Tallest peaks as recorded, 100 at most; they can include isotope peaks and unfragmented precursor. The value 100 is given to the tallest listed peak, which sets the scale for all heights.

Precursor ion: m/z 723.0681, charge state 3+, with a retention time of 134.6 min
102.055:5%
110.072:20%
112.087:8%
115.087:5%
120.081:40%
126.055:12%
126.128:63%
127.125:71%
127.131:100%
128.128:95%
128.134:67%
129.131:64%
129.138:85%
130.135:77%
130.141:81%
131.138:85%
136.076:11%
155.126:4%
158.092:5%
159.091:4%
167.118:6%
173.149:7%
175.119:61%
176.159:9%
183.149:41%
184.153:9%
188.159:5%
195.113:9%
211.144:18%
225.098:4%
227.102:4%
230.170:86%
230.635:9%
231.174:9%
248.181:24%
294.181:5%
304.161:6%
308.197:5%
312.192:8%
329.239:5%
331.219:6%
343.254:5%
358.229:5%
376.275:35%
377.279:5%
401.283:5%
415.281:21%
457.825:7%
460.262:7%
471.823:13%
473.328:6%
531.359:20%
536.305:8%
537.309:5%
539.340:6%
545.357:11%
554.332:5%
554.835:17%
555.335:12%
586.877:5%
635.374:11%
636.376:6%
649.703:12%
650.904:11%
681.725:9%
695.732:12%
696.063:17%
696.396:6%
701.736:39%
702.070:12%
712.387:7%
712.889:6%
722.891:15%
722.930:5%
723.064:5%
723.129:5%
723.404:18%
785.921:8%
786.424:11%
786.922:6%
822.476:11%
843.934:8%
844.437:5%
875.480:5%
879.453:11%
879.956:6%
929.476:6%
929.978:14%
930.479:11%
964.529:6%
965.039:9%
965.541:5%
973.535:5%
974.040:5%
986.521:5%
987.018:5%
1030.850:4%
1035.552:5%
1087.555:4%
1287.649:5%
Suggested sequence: (tmt)-LK(tmt)EIFM(ox)QVEDERR
Match confidence: 0.99
PTMs: a TMT 6/10/11-plex tag on the N-terminus, a TMT 6/10/11-plex tag on K2 and oxidation on M6
Calculated mass: 2166.1873 Da
Mass error: -2.2 ppm
Share of listed intensity explained: 63%
Cleavages seen: 7 of 12
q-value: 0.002
From protein: Myosin-10 (Myh10, Q61879)
Position in protein: 1851-1863
Organism: Mus musculus
Order taken from the database: K2-E3, M6-D10
Ion assignments: reporter (127.13), reporter (128.13), whole tag (230.17), reporter (129.14), reporter (131.14), reporter (130.14), reporter (130.14), reporter (127.13), reporter (128.13), reporter (129.13), reporter (126.13), y1 (175.12), immonium F (120.08), p-CH4SO³⁺ (701.74), b3²⁺ (415.28), b4²⁺ (471.82), p-CH4SO³⁺ iso1 (702.07), b5²⁺ (545.36), y3²⁺ (230.64), whole tag iso1 (231.17), immonium R-NH3 (112.09), y3 (460.26), y2 (331.22), y1-NH3 (158.09), b1 (343.25), immonium E (102.06)

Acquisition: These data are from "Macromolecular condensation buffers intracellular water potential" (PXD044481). The sample is from Mus musculus. Conditions of this sample: material: primary lung fibroblasts; tmt channels: control, hypoosmotic, hyperosmotic, low temperature, high temperature (duplicates) mixed in one run. The digest was prepared with trypsin. Instrument and fragmentation method: Q Exactive, HCD.